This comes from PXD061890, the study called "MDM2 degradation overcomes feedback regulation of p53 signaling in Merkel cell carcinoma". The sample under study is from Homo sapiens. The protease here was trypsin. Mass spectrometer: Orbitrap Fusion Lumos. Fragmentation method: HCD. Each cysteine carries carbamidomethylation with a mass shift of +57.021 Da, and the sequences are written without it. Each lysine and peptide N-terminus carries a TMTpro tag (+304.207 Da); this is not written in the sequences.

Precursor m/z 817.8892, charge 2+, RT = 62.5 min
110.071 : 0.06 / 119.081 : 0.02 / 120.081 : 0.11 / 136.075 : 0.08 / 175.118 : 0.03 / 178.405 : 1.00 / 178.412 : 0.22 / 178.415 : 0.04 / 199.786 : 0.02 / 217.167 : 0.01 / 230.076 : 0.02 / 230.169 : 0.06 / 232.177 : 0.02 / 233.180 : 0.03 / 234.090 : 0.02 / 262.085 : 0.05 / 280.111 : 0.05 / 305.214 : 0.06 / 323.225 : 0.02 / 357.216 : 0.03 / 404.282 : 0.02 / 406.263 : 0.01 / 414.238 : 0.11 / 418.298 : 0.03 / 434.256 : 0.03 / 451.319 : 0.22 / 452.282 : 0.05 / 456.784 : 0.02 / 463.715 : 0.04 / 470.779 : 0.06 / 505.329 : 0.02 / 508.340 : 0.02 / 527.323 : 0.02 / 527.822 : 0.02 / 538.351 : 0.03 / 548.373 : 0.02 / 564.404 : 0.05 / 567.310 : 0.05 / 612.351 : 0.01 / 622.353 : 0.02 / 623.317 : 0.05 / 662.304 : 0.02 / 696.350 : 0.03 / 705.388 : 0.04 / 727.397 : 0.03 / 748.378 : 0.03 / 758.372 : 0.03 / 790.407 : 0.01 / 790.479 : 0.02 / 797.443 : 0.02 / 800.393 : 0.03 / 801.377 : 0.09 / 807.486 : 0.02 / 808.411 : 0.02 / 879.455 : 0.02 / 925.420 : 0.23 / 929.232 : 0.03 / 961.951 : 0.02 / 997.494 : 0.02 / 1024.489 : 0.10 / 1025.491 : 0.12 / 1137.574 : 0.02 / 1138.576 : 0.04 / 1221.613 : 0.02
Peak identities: b1 +F (452.282), b2 +D (567.310), b3 +E (696.350), b5 +ND (925.420), b6 +V (1024.489), b7 +I (1137.574), immonium F (120.081), intact tag (305.214), b6 iso1 (1025.491)
Interpretation: FDENDVITCFA
ID confidence: very high
Mass error: +1.2 ppm
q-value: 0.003
From protein: Heterogeneous nuclear ribonucleoprotein U (HNRNPU, Q00839)
Cleavage: one end was not made by the enzyme
Stretches of unproven order: N4-D5, T8-A11